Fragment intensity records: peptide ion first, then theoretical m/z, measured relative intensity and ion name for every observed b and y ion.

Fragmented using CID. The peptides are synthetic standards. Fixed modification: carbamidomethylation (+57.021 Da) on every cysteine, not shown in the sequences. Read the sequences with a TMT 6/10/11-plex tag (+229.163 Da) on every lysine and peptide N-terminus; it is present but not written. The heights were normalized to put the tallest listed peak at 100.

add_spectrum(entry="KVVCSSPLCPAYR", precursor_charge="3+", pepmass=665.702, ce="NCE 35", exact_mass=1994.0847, peakList={253.640: (3, "y4^2"), 294.218: (30, "b1^2"), 333.655: (1, "y5^2"), 338.182: (3, "y2"), 343.752: (44, "b2^2"), 393.286: (58, "b3^2"), 409.219: (7, "y3"), 438.723: (22, "y7^2"), 473.301: (59, "b4^2"), 482.239: (8, "y8^2"), 506.272: (49, "y4"), 516.817: (74, "b5^2"), 525.755: (3, "y9^2"), 560.333: (71, "b6^2"), 587.428: (25, "b1"), 605.771: (12, "y10^2"), 608.860: (11, "b7^2"), 655.305: (8, "y11^2"), 686.497: (12, "b2"), 704.839: (4, "y12^2"), 745.417: (92, "b9^2"), 779.387: (14, "y6"), 785.565: (18, "b3"), 793.944: (7, "b10^2"), 829.462: (26, "b11^2"), 876.440: (100, "y7"), 910.994: (29, "b12^2"), 945.596: (8, "b4"), 963.472: (30, "y8"), 1032.628: (8, "b5"), 1050.504: (32, "y9"), 1119.660: (25, "b6"), 1210.534: (38, "y10"), 1309.603: (11, "y11"), 1329.797: (4, "b8"), 1408.671: (7, "y12"), 1489.827: (3, "b9")})

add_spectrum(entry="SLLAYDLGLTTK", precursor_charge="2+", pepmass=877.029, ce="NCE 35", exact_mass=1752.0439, peakList={317.202: (15, "b1"), 376.276: (25, "y1"), 430.286: (34, "b2"), 431.284: (5, "y6^2"), 477.323: (18, "y2"), 488.797: (1, "y7^2"), 543.370: (57, "b3"), 570.329: (1, "y8^2"), 578.371: (35, "y3"), 614.407: (55, "b4"), 662.390: (2, "y10^2"), 691.455: (19, "y4"), 718.932: (2, "y11^2"), 748.477: (58, "y5"), 777.471: (33, "b5"), 861.561: (98, "y6"), 892.498: (100, "b6"), 976.588: (41, "y7"), 1005.582: (32, "b7"), 1062.603: (26, "b8"), 1139.651: (52, "y8"), 1175.687: (23, "b9"), 1210.688: (49, "y9"), 1276.735: (9, "b10"), 1323.772: (22, "y10"), 1377.783: (6, "b11"), 1436.856: (10, "y11")})

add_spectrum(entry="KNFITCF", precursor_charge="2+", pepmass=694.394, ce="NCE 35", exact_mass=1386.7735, peakList={326.117: (13, "y2"), 427.165: (7, "y3"), 481.315: (100, "b4^2"), 531.839: (93, "b5^2"), 540.249: (11, "y4"), 587.428: (16, "b1"), 611.855: (63, "b6^2"), 701.471: (7, "b2"), 801.360: (1, "y6"), 848.539: (29, "b3"), 961.624: (59, "b4"), 1062.671: (28, "b5")})

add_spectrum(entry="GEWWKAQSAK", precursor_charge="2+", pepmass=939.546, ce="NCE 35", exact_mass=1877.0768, peakList={287.192: (3, "b1"), 376.276: (35, "y1"), 416.234: (31, "b2"), 447.313: (19, "y2"), 534.345: (43, "y3"), 545.853: (13, "y6^2"), 573.329: (5, "b5^2"), 602.314: (26, "b3"), 608.848: (8, "b6^2"), 638.893: (23, "y7^2"), 662.403: (35, "y4"), 672.877: (27, "b7^2"), 716.393: (24, "b8^2"), 731.932: (100, "y8^2"), 733.441: (93, "y5"), 751.911: (20, "b9^2"), 788.393: (35, "b4"), 796.453: (17, "y9^2"), 1090.698: (51, "y6"), 1145.651: (67, "b5"), 1216.688: (41, "b6"), 1276.778: (36, "y7"), 1344.746: (50, "b7"), 1431.779: (19, "b8"), 1462.857: (33, "y8"), 1502.816: (31, "b9"), 1591.900: (5, "y9")})

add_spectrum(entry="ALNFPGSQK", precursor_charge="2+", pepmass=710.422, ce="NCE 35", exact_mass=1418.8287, peakList={301.207: (18, "b1"), 373.224: (2, "y5^2"), 376.276: (11, "y1"), 414.291: (17, "b2"), 446.758: (1, "y6^2"), 504.334: (5, "y2"), 528.334: (46, "b3"), 591.366: (6, "y3"), 648.388: (15, "y4"), 675.403: (52, "b4"), 745.441: (100, "y5"), 772.456: (2, "b5"), 829.477: (3, "b6"), 892.509: (24, "y6"), 916.509: (4, "b7"), 1006.552: (24, "y7"), 1044.568: (7, "b8"), 1119.636: (16, "y8")})

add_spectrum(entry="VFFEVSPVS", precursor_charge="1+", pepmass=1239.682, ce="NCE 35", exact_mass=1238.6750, peakList={476.307: (7, "b2"), 623.375: (11, "b3"), 752.418: (53, "b4"), 851.486: (63, "b5"), 911.451: (3, "y8"), 938.518: (100, "b6"), 1035.571: (3, "b7"), 1134.640: (45, "b8")})